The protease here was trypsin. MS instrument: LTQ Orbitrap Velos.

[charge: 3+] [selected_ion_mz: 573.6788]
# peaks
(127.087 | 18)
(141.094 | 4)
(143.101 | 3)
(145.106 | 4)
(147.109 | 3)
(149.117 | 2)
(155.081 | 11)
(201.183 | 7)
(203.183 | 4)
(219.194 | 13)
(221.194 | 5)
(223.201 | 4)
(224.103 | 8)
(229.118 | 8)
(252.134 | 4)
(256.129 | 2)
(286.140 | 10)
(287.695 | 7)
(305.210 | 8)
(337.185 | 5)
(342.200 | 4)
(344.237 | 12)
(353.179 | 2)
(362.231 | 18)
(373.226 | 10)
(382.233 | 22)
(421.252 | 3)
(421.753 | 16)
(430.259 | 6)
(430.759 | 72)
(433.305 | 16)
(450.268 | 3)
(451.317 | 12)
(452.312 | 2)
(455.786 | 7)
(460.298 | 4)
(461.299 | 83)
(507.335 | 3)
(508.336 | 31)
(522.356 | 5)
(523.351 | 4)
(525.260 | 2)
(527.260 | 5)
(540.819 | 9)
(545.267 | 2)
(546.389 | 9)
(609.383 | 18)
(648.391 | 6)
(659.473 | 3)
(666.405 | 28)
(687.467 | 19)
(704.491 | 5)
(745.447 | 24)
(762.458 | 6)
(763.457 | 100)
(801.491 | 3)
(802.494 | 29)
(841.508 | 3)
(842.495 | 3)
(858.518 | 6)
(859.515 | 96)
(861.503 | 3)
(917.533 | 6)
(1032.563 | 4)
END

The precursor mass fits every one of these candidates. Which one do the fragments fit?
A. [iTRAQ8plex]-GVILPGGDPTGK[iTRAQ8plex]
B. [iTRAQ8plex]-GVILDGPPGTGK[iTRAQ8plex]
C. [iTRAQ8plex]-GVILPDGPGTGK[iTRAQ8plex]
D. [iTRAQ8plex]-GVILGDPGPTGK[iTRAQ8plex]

B

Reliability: confident
Peak annotations: 127.09 is GP-CO internal; 155.08 is GP internal; 229.12 is LD internal; 252.13 is GPP internal; 256.13 is PGT internal; 286.14 is LDG internal; 305.21 is whole tag; 342.20 is ILD internal; 353.18 is PPGT internal; 362.23 is b1; 373.23 is y5-H2O²⁺; 382.23 is y5²⁺; 421.75 is y6-H2O²⁺; 430.76 is y6²⁺; 433.31 is a2; 450.27 is y7-H2O²⁺; 451.32 is y1; 461.30 is b2; 508.34 is y2; 546.39 is a3; 609.38 is y3; 648.39 is y4-H2O; 659.47 is a4; 666.41 is y4; 687.47 is b4; 745.45 is y5-H2O; 763.46 is y5; 802.49 is b5; 841.51 is b6-H2O; 842.50 is y6-H2O; 859.52 is b6; 917.53 is y7; 1032.56 is y8